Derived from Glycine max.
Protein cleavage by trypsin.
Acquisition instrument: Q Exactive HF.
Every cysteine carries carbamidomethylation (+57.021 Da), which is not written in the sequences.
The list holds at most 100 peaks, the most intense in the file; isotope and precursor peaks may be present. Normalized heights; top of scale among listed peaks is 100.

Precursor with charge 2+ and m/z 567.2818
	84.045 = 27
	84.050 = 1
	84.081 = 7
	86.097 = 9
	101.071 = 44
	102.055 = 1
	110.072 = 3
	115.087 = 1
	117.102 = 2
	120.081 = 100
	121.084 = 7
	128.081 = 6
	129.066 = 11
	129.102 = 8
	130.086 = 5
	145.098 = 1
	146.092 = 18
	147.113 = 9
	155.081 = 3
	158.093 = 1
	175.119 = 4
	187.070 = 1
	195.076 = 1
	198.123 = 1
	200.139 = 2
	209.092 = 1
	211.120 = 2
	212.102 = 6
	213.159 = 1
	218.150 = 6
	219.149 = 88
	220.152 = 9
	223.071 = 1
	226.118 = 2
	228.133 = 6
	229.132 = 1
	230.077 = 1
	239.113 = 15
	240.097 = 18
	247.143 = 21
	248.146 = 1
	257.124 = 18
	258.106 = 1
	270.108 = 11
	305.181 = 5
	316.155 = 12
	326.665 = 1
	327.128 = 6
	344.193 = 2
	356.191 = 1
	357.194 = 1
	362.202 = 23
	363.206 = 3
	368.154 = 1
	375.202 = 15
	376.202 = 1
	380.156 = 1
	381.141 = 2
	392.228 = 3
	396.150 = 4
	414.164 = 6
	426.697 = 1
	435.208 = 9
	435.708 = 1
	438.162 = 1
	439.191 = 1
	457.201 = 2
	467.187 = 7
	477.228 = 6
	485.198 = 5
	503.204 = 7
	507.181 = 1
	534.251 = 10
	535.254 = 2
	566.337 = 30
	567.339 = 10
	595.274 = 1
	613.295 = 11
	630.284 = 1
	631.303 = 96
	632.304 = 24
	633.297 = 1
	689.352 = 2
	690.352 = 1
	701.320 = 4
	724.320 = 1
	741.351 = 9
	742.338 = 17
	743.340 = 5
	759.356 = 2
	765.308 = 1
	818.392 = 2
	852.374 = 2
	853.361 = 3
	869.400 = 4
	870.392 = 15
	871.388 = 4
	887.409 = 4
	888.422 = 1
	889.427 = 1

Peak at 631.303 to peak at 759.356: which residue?
They sit 128.053 apart, and that matches glutamine (Q) (residue mass 128.059).

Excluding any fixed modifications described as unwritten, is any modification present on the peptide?
No modifications to list.

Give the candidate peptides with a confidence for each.
FVQQPGDGSAK - very high, 99%

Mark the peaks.
120.08 F immonium, 631.30 y_7, 219.15 a_2, 101.07 Q immonium, 84.05 Q-NH3 immonium, 632.30 y_7 M+1, 362.20 y_4, 247.14 b_2, 257.12 internal QQ, 742.34 y_8-NH3, 375.20 b_3, 870.39 y_9-NH3, 316.16 y_7²⁺, 270.11 internal PGD, 613.30 y_7-H2O, 534.25 y_6, 147.11 y_1, 435.21 y_9-H2O²⁺, 741.35 y_8-H2O, 220.15 a_2 M+1, 129.10 y_1-H2O, 121.08 F immonium M+1, 84.08 K-NH3 immonium, 327.13 internal PGDG, 228.13 internal VQ, 414.16 internal PGDGS, 218.15 y_2, 477.23 y_5, 130.09 y_1-NH3, 743.34 y_8-NH3 M+1, 305.18 y_3, 485.20 internal PGDGSA, 871.39 y_9-NH3 M+1, 869.40 y_9-H2O, 363.21 y_4 M+1, 155.08 internal PG, 200.14 y_2-H2O, 226.12 internal QP, 759.36 y_8, 535.25 y_6 M+1, 344.19 y_4-H2O, 435.71 y_9-H2O²⁺ M+1, 229.13 b_2-H2O, 248.15 b_2 M+1, 376.20 b_3 M+1, 356.19 internal VQQ, 230.08 internal GDG, 198.12 internal QP-CO

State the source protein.
RRM domain-containing protein (LOC100790439, I1K9U6), residues 262 to 272 (shared; other genes: 2).